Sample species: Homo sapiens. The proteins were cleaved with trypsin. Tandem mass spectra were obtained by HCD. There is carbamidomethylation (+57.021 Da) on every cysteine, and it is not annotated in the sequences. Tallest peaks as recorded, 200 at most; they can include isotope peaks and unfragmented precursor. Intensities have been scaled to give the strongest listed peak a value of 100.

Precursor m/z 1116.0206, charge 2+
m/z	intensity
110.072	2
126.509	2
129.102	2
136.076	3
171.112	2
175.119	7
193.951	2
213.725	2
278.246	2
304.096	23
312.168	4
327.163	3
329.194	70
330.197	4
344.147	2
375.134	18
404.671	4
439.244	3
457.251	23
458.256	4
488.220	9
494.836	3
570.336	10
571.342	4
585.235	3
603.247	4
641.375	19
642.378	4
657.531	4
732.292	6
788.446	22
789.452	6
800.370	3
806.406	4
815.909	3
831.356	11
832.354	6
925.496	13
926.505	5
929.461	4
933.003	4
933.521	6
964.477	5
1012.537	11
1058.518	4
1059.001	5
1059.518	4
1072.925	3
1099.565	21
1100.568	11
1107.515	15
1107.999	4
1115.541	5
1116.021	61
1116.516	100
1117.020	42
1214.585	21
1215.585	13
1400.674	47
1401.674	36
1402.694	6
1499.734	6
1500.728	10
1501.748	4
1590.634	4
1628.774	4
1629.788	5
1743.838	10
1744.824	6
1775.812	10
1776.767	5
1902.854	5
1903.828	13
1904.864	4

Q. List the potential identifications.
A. DGMALDEVWDSSHFALQPGR
ID confidence: almost certain
Other possibilities: none

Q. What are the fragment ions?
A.
mz,ion
175.12,y1+
329.19,y3+
457.25,y4+
570.34,y5+
641.38,y6+
788.45,y7+
925.50,y8+
1012.54,y9+
1099.57,y10+
1214.59,y11+
1400.67,y12+
1499.73,y13+
1628.77,y14+
1743.84,y15+
964.48,y17++
1058.52,y19++
304.10,b3+
375.13,b4+
488.22,b5+
603.25,b6+
732.29,b7+
831.36,b8+
1590.63,b14+
1902.85,b17+
312.17,y3-NH3+
439.24,y4-H2O+
585.24,b6-H2O+
1107.52,precursor-NH3++
1116.02,precursor++
344.15,int. DEV
110.07,H immonium
330.20,y3+ M+1
458.26,y4+ M+1
571.34,y5+ M+1
642.38,y6+ M+1
789.45,y7+ M+1
832.35,b8+ M+1
926.51,y8+ M+1
1100.57,y10+ M+1
1116.52,precursor++ M+1
1117.02,precursor++ M+2
1215.59,y11+ M+1
1401.67,y12+ M+1
1500.73,y13+ M+1
1629.79,y14+ M+1

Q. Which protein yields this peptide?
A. Obscurin-like protein 1 (OBSL1, O75147), residues 164 to 183.